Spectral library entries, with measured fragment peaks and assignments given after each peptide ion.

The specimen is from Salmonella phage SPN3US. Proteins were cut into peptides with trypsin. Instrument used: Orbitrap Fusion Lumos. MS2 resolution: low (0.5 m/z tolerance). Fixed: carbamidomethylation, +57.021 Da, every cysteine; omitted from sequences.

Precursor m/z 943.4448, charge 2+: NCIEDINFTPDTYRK
[110.1:0.15]
[129.2:0.20]
[132.1:0.32]
[136.1:0.19] "Imm-Y"
[147.2:0.15] "y1"
[169.1:0.20]
[175.2:0.32]
[184.1:0.14]
[197.1:0.82]
[201.2:0.14]
[215.1:0.13]
[229.1:0.13]
[233.1:0.12]
[244.1:0.13]
[246.1:0.15]
[247.2:0.15]
[249.2:0.11]
[258.1:0.17] "b2-NH3"
[275.0:1.00] "b2"
[276.2:0.13]
[284.2:0.11]
[297.1:0.36]
[314.2:0.13]
[328.1:0.49]
[332.1:0.12]
[340.1:0.11]
[343.3:0.11]
[352.1:0.12]
[358.2:0.22]
[359.2:0.11]
[362.1:0.12]
[369.2:0.11]
[371.2:0.10]
[388.2:0.40] "b3"
[389.2:0.11] "b3 M+1"
[403.2:0.11]
[439.2:0.13]
[441.3:0.19]
[454.3:0.11]
[466.3:0.11] "y3"
[510.2:0.28]
[518.1:0.11]
[525.4:0.14]
[567.2:0.34] "y4"
[569.2:0.10]
[614.2:0.12] "b5-H2O"
[616.4:0.15]
[632.3:0.21] "b5"
[634.2:0.12]
[651.4:0.17]
[665.2:0.11] "y5-NH3"
[682.3:0.13] "y5"
[762.4:0.22]
[779.3:0.54] "y6"
[780.3:0.11] "y6 M+1"
[879.5:0.14]
[880.3:0.24] "y7"
[899.5:0.14]
[925.4:0.36]
[926.5:0.21]
[1007.4:0.11]
[1027.4:0.28] "y8"
[1141.5:0.34] "y9"
[1254.6:0.16] "y10"
Certainty: firm

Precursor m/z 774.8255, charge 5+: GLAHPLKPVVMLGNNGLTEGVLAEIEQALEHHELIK
[110.1:0.37] "Imm-H"
[129.1:0.45] "y1-H2O"
[143.1:0.24] "a2"
[147.1:0.28] "y1"
[157.1:0.25]
[169.1:0.38]
[171.1:0.24] "b2"
[183.2:0.26]
[185.2:0.56]
[187.1:0.33]
[197.1:0.45]
[199.2:0.25]
[201.1:0.28]
[203.1:0.27]
[213.2:0.35]
[215.2:0.28]
[231.2:0.41]
[232.1:0.30]
[243.1:0.29] "y2-NH3"
[270.1:0.32]
[286.2:0.30]
[288.1:0.67]
[314.2:0.39]
[331.2:0.26]
[351.2:0.37]
[379.2:0.72] "b4"
[443.3:0.27]
[457.3:0.24] "b9++"
[502.4:0.27] "y4"
[508.4:0.29]
[533.6:0.27]
[534.3:0.42]
[549.3:0.29]
[572.5:0.44] "b11++"
[589.3:0.33] "b6"
[600.4:0.35]
[628.8:0.45] "b12++"
[639.3:0.30] "y5"
[642.3:0.25]
[644.4:0.34]
[657.5:0.39] "b13++"
[674.4:0.27]
[676.4:0.24]
[701.4:0.25]
[714.5:0.40] "b14++"
[715.4:0.30]
[717.3:0.28] "b7"
[730.6:0.41] "y12++"
[757.4:0.47]
[786.4:0.25]
[791.6:0.25]
[793.3:0.28]
[800.6:1.00]
[801.6:0.27]
[830.6:0.76] "y14++"
[831.4:0.40]
[887.5:0.78]
[898.6:0.25]
[908.3:0.34]
[965.2:0.65] "y17++"
[966.1:0.28]
[979.4:0.41]
[1089.4:0.24] "y9"
[1092.4:0.24]
Certainty: firm

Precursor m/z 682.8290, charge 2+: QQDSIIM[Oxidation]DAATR
[101.1:0.11] "a1"
[110.1:0.17]
[129.1:0.22]
[146.1:0.14]
[155.1:0.15]
[173.1:0.19]
[175.2:0.26] "y1"
[201.2:0.21]
[203.0:0.07]
[211.2:0.17]
[212.1:0.13]
[215.1:0.08]
[239.1:0.21] "b2-H2O"
[240.1:0.56] "b2-NH3"
[249.1:0.15]
[257.2:0.14] "b2"
[266.2:0.21]
[276.2:0.10] "y2"
[338.1:0.08]
[347.2:0.12] "y3"
[354.2:0.12] "b3-H2O"
[355.1:0.34] "b3-NH3"
[397.3:0.17] "y7++"
[407.1:0.09]
[414.3:0.12]
[418.2:0.53] "y4"
[424.1:0.57]
[425.1:0.08]
[441.2:0.09] "b4-H2O"
[442.1:0.29] "b4-NH3"
[489.3:0.08]
[508.4:0.09]
[509.3:0.28]
[533.2:0.35] "y5"
[537.2:0.22]
[538.2:0.09]
[554.3:0.10] "b5-H2O"
[555.2:0.07]
[605.4:0.08]
[609.9:0.13]
[616.3:0.42]
[633.0:0.13]
[639.3:0.08]
[641.8:0.92]
[665.1:0.26]
[666.4:0.09]
[673.9:1.00] "precursor-H2O++"
[675.3:0.09]
[680.3:0.50] "y6"
[699.5:0.16]
[729.4:0.73]
[730.3:0.09]
[793.4:0.73] "y7"
[794.3:0.11] "y7 M+1"
[842.5:0.15]
[849.4:0.09]
[850.3:0.13]
[906.5:0.13] "y8"
[929.5:0.29] "b8-H2O"
[993.5:0.16] "y9"
[1044.6:0.37]
[1065.5:0.10]
[1099.7:0.22]
[1108.5:0.21] "y10"
Certainty: firm

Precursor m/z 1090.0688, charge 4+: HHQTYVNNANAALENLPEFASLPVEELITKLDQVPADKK
[129.0:0.14] "y1-H2O"
[185.2:0.17]
[199.1:0.18]
[226.1:0.30]
[227.1:0.41]
[244.1:0.24]
[257.1:0.17] "y2-H2O or b2-H2O"
[258.2:0.17]
[275.0:0.66] "b2 or y2"
[326.2:0.17]
[357.2:0.32]
[374.1:0.23]
[385.2:0.19]
[412.2:0.24]
[445.2:0.31]
[485.2:0.15]
[497.4:0.18]
[498.2:0.27]
[504.2:0.22] "b4"
[514.3:0.20]
[532.2:0.15]
[533.4:0.50] "b9++"
[540.3:0.14] "y5-H2O"
[557.4:0.14]
[558.3:1.00] "y5"
[559.3:0.30] "y5 M+1"
[568.2:0.25]
[576.7:0.17]
[581.6:0.18]
[582.3:0.17]
[590.4:0.68] "b10++"
[617.3:0.47]
[625.7:0.69] "b11++"
[626.3:0.72]
[627.3:0.25]
[638.4:0.13]
[639.2:0.16] "a5"
[645.3:0.20]
[652.5:0.19]
[653.3:0.20]
[661.2:0.52] "b12++"
[661.9:0.59]
[667.3:0.25] "b5"
[717.8:0.37] "b13++"
[766.2:0.26] "b6"
[767.3:0.20]
[782.3:0.25] "b14++"
[783.3:0.18]
[785.5:0.16] "y7"
[839.3:0.14]
[840.1:0.21]
[880.3:0.15] "b7"
[887.5:0.15]
[895.7:0.18]
[896.5:0.31]
[962.1:0.35] "y17++"
[983.7:0.16]
[984.4:0.41]
[994.5:0.14] "b8"
[1014.4:0.16]
[1062.4:0.16] "y19++"
[1242.6:0.14] "y11"
[1284.3:0.29] "y23++"
[1285.1:0.18]
Certainty: firm

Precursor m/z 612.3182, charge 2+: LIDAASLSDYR
[110.1:0.17]
[120.1:0.15]
[129.1:0.24]
[130.1:0.12]
[136.1:0.17] "Imm-Y"
[147.2:0.14]
[157.1:0.11]
[169.2:0.13]
[175.2:0.20] "y1"
[185.2:0.14]
[186.2:0.09]
[187.1:0.11]
[199.2:1.00] "a2"
[200.2:0.10]
[201.2:0.14]
[211.2:0.09]
[215.2:0.29]
[219.2:0.11]
[226.2:0.10]
[227.2:0.32] "b2"
[229.2:0.10]
[243.1:0.16]
[244.2:0.22]
[258.1:0.13]
[272.2:0.10]
[285.2:0.11]
[299.3:0.14]
[300.2:0.11]
[313.2:0.10]
[338.2:0.60] "y2"
[342.3:0.30] "b3"
[343.3:0.09]
[355.1:0.25]
[356.1:0.15]
[357.1:0.30]
[369.2:0.18]
[371.2:0.16]
[385.2:0.11] "a4"
[440.2:0.12]
[453.3:0.11] "y3"
[513.2:0.11]
[540.3:0.15] "y4"
[548.3:0.15]
[567.4:0.09]
[584.4:0.12]
[594.2:0.29]
[595.2:0.19]
[598.5:0.11]
[603.5:0.27] "precursor-H2O++"
[626.3:0.13]
[638.4:0.10]
[653.4:0.15] "y5"
[687.6:0.16]
[721.4:0.09]
[740.4:0.36] "y6"
[796.6:0.32]
[797.2:0.20]
[811.4:0.35] "y7"
[851.7:0.10]
[852.7:0.11]
[861.5:0.15]
[882.4:0.24] "y8"
[997.5:0.86] "y9"
[998.5:0.11] "y9 M+1"
Certainty: firm